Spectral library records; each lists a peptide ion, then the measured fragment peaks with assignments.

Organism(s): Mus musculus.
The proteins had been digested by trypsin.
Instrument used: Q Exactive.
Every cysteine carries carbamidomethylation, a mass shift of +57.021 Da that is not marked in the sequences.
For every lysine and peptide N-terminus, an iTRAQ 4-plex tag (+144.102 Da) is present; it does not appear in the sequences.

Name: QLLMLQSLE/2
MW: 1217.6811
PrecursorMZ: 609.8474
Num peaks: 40
101.071 6 imm Q
104.053 3 imm M
120.081 7
130.050 5 y1-18
136.076 6
145.108 5 whole tag
148.060 18 y1
159.092 4
166.086 5
173.128 23 int(SL-28)
175.119 4
181.061 4
188.071 3
198.087 14 int(QS-18)
201.123 10 int(SL)
216.098 4 int(QS)
242.150 6 int(LQ)
261.144 11 y2
267.133 3
273.167 14 b1
291.215 7
294.144 3
311.171 8
355.070 6
386.252 25 b2
438.283 11
471.341 10 a3
498.334 3
499.336 79 b3
602.382 13 a4
620.263 4
629.377 4
630.377 100 b4
715.466 4 a5
743.461 33 b5
760.487 4
840.347 5
871.519 8 b6
940.540 13 b7-18
958.552 3 b7
Match confidence: 0.99

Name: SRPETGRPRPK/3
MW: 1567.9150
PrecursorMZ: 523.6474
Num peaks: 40
163.119 4
291.214 4 y1
321.214 5 y4(2+)
346.220 4
388.242 8 b2
388.268 12 y2
427.237 3
432.913 9
443.747 6
464.758 7 b7(2+)
469.786 6 y7-17(2+)
469.937 5
475.611 4
478.300 11 y7(2+)
497.959 6
502.966 3
503.297 7
503.634 16
503.965 19
508.971 11
509.638 44
511.966 9
512.296 32
517.305 9
517.640 23 precursor-18(3+)
517.971 100 precursor-17(3+)
570.329 6
582.833 11 y9-17(2+)
591.346 15
614.338 5 b4
624.395 3 y4-17
640.355 3
641.421 10 y4
648.867 4
683.394 5
691.906 6
695.396 4
695.891 6
704.402 13
712.913 10
Match confidence: 0.99